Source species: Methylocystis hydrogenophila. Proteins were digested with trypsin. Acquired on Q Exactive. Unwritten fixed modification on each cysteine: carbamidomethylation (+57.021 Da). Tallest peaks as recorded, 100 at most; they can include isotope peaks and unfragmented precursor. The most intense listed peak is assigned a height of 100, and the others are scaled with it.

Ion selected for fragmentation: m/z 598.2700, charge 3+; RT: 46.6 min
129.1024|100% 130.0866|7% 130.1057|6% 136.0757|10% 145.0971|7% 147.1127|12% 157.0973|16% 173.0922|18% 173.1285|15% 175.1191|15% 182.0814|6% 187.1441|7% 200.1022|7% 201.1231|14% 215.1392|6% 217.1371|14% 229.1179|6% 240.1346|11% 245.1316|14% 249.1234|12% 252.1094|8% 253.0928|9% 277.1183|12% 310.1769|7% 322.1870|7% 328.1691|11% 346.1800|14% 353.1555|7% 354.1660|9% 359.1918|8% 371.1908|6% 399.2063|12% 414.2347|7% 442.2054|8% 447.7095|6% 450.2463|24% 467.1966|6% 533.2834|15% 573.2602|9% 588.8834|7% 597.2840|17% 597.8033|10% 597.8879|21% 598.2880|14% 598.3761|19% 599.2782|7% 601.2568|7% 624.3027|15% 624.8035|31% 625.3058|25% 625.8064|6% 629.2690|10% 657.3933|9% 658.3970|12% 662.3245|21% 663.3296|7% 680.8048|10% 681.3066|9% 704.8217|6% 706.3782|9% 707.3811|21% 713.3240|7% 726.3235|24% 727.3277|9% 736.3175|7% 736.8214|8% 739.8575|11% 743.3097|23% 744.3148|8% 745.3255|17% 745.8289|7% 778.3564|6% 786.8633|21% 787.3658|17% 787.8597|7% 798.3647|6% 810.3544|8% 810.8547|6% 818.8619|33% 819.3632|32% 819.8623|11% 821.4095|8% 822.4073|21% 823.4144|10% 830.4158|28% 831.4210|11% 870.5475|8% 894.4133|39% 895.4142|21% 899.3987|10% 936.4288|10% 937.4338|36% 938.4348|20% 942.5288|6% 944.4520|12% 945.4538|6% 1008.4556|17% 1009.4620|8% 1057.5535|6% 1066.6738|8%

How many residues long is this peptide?
It has 16 residues.

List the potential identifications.
GVFENTHNPAEM[+15.9949]GAFR (90%)

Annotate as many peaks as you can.
a2 (129.10), a2 isotope (130.11), b2 (157.10), y1 (175.12), y2 (322.19), int(NTH) (353.16), y8++ (447.71), y4 (450.25), int(NTHN) (467.20), y5-CH4SO (533.28), y10++ (573.26), y6-CH4SO (662.32), y6-CH4SO isotope (663.33), y12++ (680.80), y12++ isotope (681.31), y13-CH4SO++ (713.32), y6 (726.32), y6 isotope (727.33), b14++ (736.32), y13-NH3++ (736.82), y13++ (745.33), y13++ isotope (745.83), y14-CH4SO++ (786.86), y14-CH4SO++ isotope (787.37), y14-NH3++ (810.35), y14-NH3++ isotope (810.85), y14++ (818.86), y14++ isotope (819.36), y14++ 2nd isotope (819.86), y8-CH4SO (830.42), y8-CH4SO isotope (831.42), y8 (894.41), y8 isotope (895.41), b8 (899.40), y9-CH4SO (944.45), y9-CH4SO isotope (945.45), y9 (1008.46), y9 isotope (1009.46)